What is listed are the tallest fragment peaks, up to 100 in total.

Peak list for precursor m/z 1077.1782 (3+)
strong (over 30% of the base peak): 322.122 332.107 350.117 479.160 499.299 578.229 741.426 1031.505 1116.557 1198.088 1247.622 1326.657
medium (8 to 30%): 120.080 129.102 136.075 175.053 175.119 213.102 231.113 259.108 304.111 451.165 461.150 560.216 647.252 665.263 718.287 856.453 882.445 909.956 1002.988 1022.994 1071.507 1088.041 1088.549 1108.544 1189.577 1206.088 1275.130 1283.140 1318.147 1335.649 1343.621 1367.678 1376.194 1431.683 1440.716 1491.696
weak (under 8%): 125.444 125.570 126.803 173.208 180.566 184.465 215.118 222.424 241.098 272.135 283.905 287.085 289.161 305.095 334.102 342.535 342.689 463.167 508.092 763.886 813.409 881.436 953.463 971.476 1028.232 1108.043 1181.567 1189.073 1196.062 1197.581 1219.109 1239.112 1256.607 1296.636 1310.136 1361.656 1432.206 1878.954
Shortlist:
  (ac)-C(cam)FEVSAVYGLGWGHVFNHRDDLEPINR (probable, 90%)
PTMs: acetylation on the N-terminus and carbamidomethylation on C1; Chemical formula: C145H209N41O42S; Matched intensity: 79%; Cleavages seen: 18 of 26; Measured neutral mass: 3228.513 Da
Labelled peaks: 175.119 is y1 +R; 289.161 is y2 +N; 499.299 is y4 +PI; 741.426 is y6 +LE; 856.453 is y7 +D; 971.476 is y8 +D; 881.436 is y14^2; 909.956 is y15^2 +G; 1002.988 is y16^2 +W; 1031.505 is y17^2 +G; 1088.041 is y18^2 +L; 1116.557 is y19^2 +G; 1198.088 is y20^2 +Y; 1247.622 is y21^2 +V; 1283.140 is y22^2 +A; 1326.657 is y23^2 +S; 1376.194 is y24^2 +V; 1440.716 is y25^2 +E; 350.117 is b2 +(ac)-C(cam)F; 479.160 is b3 +E; 578.229 is b4 +V; 665.263 is b5 +S; 272.135 is y2-17; 953.463 is y8-18; 1361.656 is y11-17; 1022.994 is y17-17^2; 1108.043 is y19-17^2; 1189.073 is y20-18^2; 1189.577 is y20-17^2; 1239.112 is y21-17^2; 1318.147 is y23-17^2; 1367.678 is y24-17^2; 1432.206 is y25-17^2; 332.107 is b2-18; 461.150 is b3-18; 560.216 is b4-18; 647.252 is b5-18; 718.287 is b6-18; 175.053 is a1; 322.122 is a2; 451.165 is a3; 1071.507 is prec-17^3; 120.080 is imm F; 136.075 is imm Y; 1088.549 is y18^2 M+1; 1108.544 is y19-17^2 M+1

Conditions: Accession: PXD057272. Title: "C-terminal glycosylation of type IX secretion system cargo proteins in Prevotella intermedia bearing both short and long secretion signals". The biological source of the sample is Prevotella intermedia ATCC 25611 = DSM 20706. Anaerobic culture 24 h; membrane, vesicle and culture fluid fractions; partial TFMS deglycosylation; SDS-PAGE into 12 gel segments, in-gel trypsin digestion; nanoLC-MS/MS on Orbitrap Fusion Lumos with FAIMS (-25/-45 V), HCD and targeted CID. Recorded for this sample: strain: ATCC 25611; medium: brain-heart infusion and tryptic soy broth with hemin, vitamin K and cysteine; time: 24 h growth. Protease: trypsin. Data were collected on Orbitrap Fusion Lumos.